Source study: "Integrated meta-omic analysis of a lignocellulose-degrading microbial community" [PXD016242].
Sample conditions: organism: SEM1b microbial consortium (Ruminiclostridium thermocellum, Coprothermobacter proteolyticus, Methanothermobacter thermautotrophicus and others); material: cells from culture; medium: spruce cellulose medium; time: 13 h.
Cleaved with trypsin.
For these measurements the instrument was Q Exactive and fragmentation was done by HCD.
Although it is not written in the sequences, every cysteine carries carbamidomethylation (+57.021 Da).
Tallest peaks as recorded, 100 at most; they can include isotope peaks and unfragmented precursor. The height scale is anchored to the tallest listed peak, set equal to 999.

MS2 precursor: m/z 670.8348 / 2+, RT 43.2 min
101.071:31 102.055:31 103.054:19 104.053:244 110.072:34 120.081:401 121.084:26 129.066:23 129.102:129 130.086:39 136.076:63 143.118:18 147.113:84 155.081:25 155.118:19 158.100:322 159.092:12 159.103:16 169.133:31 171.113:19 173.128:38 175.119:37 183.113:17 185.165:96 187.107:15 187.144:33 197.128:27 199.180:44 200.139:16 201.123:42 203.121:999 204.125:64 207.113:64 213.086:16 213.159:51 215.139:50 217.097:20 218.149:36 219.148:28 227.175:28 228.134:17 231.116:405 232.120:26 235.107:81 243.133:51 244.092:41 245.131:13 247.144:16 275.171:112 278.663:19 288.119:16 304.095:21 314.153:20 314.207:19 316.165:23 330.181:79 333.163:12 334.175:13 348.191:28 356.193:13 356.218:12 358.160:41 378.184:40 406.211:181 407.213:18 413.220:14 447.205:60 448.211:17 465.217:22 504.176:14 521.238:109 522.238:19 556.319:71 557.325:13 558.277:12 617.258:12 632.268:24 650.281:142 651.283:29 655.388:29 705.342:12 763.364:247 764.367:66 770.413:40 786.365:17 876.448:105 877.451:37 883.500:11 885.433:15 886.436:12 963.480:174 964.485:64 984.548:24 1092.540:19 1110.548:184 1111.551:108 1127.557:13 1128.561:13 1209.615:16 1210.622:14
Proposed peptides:
* MVFSILEDMGAK 99%
Chemical formula: C59H97N13O18S2; Explained intensity: 78%; Bond coverage: 11 of 11; Protein: 3-phosphoshikimate 1-carboxyvinyltransferase (aroA, A3DK03); Organism: Acetivibrio thermocellus; Measured neutral mass: 1339.655 Da; Residues whose order the peaks leave open: none
Peak assignments: 101.07: GA-CO internal, 102.06: Imm-E, 104.05: Imm-M, 120.08: Imm-F, 121.08: Imm-F isotope, 129.07: GA internal, 129.10: y1-H2O, 130.09: y1-NH3, 147.11: y1, 199.18: IL-CO internal, 200.14: y2-H2O, 201.12: y2-NH3, 203.12: a2, 204.13: a2 isotope, 207.11: FS-CO internal, 215.14: LE-CO internal, 217.10: FS-H2O internal, 218.15: y2, 219.15: VF-CO internal, 227.18: IL internal, 231.12: b2, 232.12: b2 isotope, 235.11: FS internal, 243.13: LE internal, 247.14: VF internal, 275.17: y3, 304.10: DMG internal, 314.21: SIL internal, 316.17: VFS-H2O internal, 330.18: FSI-H2O internal, 334.18: VFS internal, 348.19: FSI internal, 356.22: ILE internal, 358.16: LED internal, 378.18: b3, 406.21: y4, 407.21: y4 isotope, 447.21: b4-H2O, 448.21: b4-H2O isotope, 465.22: b4, 521.24: y5, 522.24: y5 isotope, 632.27: y6-H2O, 650.28: y6, 651.28: y6 isotope, 763.36: y7, 764.37: y7 isotope, 876.45: y8, 877.45: y8 isotope, 963.48: y9, 964.49: y9 isotope, 1092.54: y10-H2O, 1110.55: y10, 1111.55: y10 isotope, 1209.62: y11, 1210.62: y11 isotope